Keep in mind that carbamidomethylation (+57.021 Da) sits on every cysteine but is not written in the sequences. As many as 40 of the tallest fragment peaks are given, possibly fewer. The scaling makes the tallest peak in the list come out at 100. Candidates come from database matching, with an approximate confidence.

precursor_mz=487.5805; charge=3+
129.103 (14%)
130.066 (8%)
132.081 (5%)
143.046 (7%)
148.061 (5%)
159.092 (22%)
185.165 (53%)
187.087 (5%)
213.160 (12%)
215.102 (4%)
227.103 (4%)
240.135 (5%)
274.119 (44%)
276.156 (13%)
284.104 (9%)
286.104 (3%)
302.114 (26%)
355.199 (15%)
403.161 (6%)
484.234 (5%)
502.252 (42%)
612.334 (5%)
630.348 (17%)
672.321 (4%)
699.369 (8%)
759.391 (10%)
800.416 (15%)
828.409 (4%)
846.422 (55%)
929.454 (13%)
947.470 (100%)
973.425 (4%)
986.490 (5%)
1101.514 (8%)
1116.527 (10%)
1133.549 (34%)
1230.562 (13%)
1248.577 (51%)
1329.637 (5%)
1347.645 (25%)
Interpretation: IVDWTSEKPEKE
How sure: confident, 99%
PTMs: none; Formula: C65H101N15O23; Theoretical neutral mass: 1459.7195 Da; Explained intensity: 85%; Backbone bonds with an ion: 10 of 11; Organism: Trichoplusia ni; Order taken from the database: P9-E10
Peaks accounted for:
| m/z | ion |
|---|---|
| 148.061 | y1 |
| 276.156 | y2 |
| 502.252 | y4 |
| 630.348 | y5 |
| 759.391 | y6 |
| 846.422 | y7 |
| 947.470 | y8 |
| 1133.549 | y9 |
| 1248.577 | y10 |
| 1347.645 | y11 |
| 213.160 | b2 |
| 612.334 | y5-H2O |
| 828.409 | y7-H2O |
| 929.454 | y8-H2O |
| 1116.527 | y9-NH3 |
| 1230.562 | y10-H2O |
| 1329.637 | y11-H2O |
| 185.165 | a2 |
| 215.102 | VD internal |
| 227.103 | PE internal |
| 274.119 | DW-CO internal |
| 302.114 | DW internal |
| 355.199 | EKP internal |
| 403.161 | DWT internal |
| 159.092 | imm(W) |

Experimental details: Species listed for the study: Spodoptera frugiperda and Trichoplusia ni. Recorded for this sample: strain: High Five; material: cells; extract: tryptic peptides, high pH reversed-phase prefractionated; method: MaxQuant Andromeda peak list, HCD FTMS. Proteins were cut into peptides with trypsin. Fragments with a clear isotope pattern were recalculated as singly charged ions.